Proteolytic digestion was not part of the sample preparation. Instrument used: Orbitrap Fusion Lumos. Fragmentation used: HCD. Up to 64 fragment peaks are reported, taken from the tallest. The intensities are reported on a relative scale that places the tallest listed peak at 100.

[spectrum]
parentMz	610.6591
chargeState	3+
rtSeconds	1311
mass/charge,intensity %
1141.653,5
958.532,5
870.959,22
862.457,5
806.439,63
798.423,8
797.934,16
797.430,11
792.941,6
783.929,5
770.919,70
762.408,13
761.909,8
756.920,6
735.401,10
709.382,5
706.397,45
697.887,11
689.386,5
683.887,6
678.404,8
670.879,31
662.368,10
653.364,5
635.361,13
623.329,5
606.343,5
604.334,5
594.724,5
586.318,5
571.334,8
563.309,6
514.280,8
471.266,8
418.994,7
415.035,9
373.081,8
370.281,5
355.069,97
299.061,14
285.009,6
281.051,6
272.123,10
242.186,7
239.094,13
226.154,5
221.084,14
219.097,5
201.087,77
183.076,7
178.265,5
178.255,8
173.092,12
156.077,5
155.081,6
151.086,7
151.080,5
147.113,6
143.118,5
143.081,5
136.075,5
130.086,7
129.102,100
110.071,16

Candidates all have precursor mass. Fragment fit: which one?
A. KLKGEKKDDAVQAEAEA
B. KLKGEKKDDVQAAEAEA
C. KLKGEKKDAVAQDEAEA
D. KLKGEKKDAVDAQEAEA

B
The matched b and y ions number 8 for A, 11 for B, 7 for C and 7 for D.

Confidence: very high
Explained peaks:
y2 219.097
b2 242.186
b3 370.281
b10 1141.653
b10 2+ 571.334
b11 2+ 635.361
b12 2+ 670.879
b13 2+ 706.397
b14 2+ 770.919
b15 2+ 806.439
b16 2+ 870.959
y2-H2O 201.087
y3-H2O 272.123
b12-NH3 2+ 662.368
b13-NH3 2+ 697.887
b14-H2O 2+ 761.909
b14-NH3 2+ 762.408
b15-H2O 2+ 797.430
int(AA) 143.081
b15-H2O 2+ iso1 797.934